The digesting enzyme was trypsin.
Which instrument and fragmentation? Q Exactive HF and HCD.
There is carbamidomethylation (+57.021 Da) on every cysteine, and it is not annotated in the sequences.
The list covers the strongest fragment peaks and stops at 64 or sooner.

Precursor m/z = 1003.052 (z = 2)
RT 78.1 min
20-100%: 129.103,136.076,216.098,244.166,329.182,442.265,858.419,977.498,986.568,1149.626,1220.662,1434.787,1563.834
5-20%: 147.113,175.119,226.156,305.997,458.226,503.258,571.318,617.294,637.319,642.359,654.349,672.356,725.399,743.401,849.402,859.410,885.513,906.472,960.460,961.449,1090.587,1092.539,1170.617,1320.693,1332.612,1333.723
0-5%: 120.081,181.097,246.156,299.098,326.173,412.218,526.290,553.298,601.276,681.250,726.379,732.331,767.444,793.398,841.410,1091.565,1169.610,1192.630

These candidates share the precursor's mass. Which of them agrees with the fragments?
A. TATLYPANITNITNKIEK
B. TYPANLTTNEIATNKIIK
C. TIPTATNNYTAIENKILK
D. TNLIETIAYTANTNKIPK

Option: D; peptide: TNLIETIAYTANTNKIPK.

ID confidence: 0.99
Peak assignments: 129.103 -> y1-H2O, 136.076 -> imm(Y), 147.113 -> y1, 216.098 -> b2, 226.156 -> y2-H2O, 244.166 -> y2, 329.182 -> b3, 442.265 -> b4, 553.298 -> b5-H2O, 654.349 -> b6-H2O, 672.356 -> b6, 885.513 -> y8, 986.568 -> y9, 1149.626 -> y10, 1220.662 -> y11, 1434.787 -> y13, 1563.834 -> y14